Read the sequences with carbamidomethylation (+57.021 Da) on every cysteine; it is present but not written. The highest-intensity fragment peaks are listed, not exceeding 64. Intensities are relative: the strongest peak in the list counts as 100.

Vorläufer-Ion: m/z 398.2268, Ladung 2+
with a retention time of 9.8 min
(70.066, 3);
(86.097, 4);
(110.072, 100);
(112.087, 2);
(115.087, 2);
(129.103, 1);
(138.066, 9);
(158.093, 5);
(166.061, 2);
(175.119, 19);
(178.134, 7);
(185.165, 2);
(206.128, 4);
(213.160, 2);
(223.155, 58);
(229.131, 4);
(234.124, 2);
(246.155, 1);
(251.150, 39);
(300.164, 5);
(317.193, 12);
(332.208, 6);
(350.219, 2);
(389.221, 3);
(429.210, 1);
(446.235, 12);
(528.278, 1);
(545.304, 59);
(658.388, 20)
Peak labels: 110.072 imm(H); 545.304 y5; 223.155 a2; 251.150 b2; 658.388 y6; 175.119 y1; 446.235 y4; 317.193 y3; 332.208 b3-H2O; 300.164 y3-NH3; 158.093 y1-NH3; 86.097 imm(L/I); 229.131 y2-NH3; 389.221 parent-H2O++; 185.165 internal LV-CO; 213.160 internal LV; 112.087 imm(R-NH3); 350.219 b3; 429.210 y4-NH3; 246.155 y2; 528.278 y5-NH3
Best match: HLVEAAR
Probability: 50%
Could also be: HIVEAAR 50%
Leucine and isoleucine cannot be told apart here.
Neutral mass: 794.439 Da

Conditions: Taxon: Frankia alni ACN14a. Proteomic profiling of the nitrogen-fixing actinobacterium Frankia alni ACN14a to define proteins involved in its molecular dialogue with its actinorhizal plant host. Experimental condition: strain: ACN14a. Peptides were generated by digestion with trypsin. The data come from Q Exactive.